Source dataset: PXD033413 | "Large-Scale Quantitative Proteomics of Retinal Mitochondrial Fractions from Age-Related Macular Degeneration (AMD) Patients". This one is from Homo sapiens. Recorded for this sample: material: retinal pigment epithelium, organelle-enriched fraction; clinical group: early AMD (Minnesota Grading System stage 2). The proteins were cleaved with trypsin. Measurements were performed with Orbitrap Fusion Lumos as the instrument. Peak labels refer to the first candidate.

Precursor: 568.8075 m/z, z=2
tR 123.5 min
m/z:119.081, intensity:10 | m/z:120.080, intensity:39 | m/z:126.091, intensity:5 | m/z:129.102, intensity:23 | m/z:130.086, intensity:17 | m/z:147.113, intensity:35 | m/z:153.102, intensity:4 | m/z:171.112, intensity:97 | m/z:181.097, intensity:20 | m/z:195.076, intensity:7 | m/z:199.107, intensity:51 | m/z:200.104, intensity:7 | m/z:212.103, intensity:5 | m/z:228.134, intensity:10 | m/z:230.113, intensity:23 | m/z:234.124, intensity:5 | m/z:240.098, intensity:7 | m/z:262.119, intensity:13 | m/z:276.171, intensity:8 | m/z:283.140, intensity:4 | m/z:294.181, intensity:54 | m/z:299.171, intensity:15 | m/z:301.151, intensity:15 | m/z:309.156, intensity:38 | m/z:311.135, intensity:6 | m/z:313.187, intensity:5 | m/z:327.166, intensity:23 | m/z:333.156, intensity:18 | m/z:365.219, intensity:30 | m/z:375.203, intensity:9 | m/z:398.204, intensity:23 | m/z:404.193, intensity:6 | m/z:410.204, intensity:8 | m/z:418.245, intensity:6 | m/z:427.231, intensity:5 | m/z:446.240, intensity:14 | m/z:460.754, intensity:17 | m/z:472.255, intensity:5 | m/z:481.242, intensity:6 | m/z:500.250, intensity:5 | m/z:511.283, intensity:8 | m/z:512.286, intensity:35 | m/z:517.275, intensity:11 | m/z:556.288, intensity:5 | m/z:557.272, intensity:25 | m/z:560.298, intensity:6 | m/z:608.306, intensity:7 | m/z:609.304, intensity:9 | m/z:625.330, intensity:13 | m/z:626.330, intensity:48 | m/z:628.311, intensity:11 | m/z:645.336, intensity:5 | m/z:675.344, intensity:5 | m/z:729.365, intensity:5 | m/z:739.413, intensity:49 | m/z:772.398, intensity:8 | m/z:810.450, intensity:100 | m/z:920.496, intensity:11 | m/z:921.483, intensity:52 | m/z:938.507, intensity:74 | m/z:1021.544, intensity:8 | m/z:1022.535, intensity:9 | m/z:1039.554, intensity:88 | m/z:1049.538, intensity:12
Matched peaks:
147.113: y1
294.181: y2
365.219: y3
512.286: y4
626.330: y5
739.413: y6
810.450: y7
938.507: y8
1039.554: y9
199.107: b2
327.166: b3
398.204: b4
511.283: b5
625.330: b6
772.398: b7
129.102: y1-H2O
130.086: y1-NH3
276.171: y2-H2O
609.304: y5-NH3
921.483: y8-NH3
1021.544: y9-H2O
1022.535: y9-NH3
181.097: b2-H2O
309.156: b3-H2O
608.306: b6-NH3
171.112: a2
299.171: a3
560.298: precursor-NH3 2+
200.104: internal QA
212.103: internal TQ-H2O
228.134: internal LN
230.113: internal TQ
234.124: internal NF-CO
262.119: internal NF
283.140: internal TQA-H2O
301.151: internal TQA
313.187: internal QAL
333.156: internal NFA
375.203: internal LNF
427.231: internal QALN
446.240: internal ALNF
120.080: Imm-F
Call: PTQALNFAFK
Match confidence: 99%
Modifications: none; Chemical formula: C54H81N13O14; Precursor error: -1.9 ppm; Matched intensity: 86%; Bonds covered: 9 of 9; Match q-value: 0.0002; Neutral mass: 1135.600 Da; Termini: one end was not made by the enzyme; Order not shown by the fragments: none